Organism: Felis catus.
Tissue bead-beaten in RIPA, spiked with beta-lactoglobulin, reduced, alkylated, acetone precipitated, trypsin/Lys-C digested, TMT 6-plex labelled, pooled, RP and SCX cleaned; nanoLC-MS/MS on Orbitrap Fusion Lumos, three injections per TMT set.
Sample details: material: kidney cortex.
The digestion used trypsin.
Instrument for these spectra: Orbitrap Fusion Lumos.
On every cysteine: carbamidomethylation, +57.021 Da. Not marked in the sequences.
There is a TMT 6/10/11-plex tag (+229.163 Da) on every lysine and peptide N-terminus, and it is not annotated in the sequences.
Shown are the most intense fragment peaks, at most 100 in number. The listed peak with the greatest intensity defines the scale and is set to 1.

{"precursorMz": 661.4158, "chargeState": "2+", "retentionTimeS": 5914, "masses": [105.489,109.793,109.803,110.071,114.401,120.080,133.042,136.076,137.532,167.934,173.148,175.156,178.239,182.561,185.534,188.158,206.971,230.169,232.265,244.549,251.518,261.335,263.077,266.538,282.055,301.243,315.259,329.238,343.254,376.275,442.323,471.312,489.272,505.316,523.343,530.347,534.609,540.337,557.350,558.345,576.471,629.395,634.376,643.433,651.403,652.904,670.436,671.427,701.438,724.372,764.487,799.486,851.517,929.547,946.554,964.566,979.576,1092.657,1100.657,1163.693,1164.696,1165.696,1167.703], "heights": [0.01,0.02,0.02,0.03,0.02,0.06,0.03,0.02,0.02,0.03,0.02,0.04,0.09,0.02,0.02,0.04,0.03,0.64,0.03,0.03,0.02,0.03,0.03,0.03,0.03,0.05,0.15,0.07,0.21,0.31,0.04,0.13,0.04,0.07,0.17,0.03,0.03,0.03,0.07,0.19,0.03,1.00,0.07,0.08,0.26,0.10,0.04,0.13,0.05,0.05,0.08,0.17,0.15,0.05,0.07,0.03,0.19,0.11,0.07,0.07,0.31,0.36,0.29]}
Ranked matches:
* LQSIQFK (very high, 99%)
Precursor error: -0.1 ppm; Intensity explained: 48%; Bond coverage: 6 of 6; Protein match: short-chain acyl-CoA dehydrogenase (ACADS, A0ABI7YVI9); Location: 335-341; Organism: Felis catus; Neutral mass: 1320.817 Da
Ion assignments: 230.17 = tag ion | 376.28 = y1 | 651.40 = y3 | 343.25 = b1 | 979.58 = y6 | 558.35 = b3 | 799.49 = b5 | 523.34 = y2 | 315.26 = a1 | 851.52 = y5 | 471.31 = b2 | 671.43 = b4 | 652.90 = precursor-17^2 | 764.49 = y4 | 643.43 = a4 | 946.55 = b6 | 634.38 = y3-17 | 120.08 = F immonium | 540.34 = b3-18 | 530.35 = a3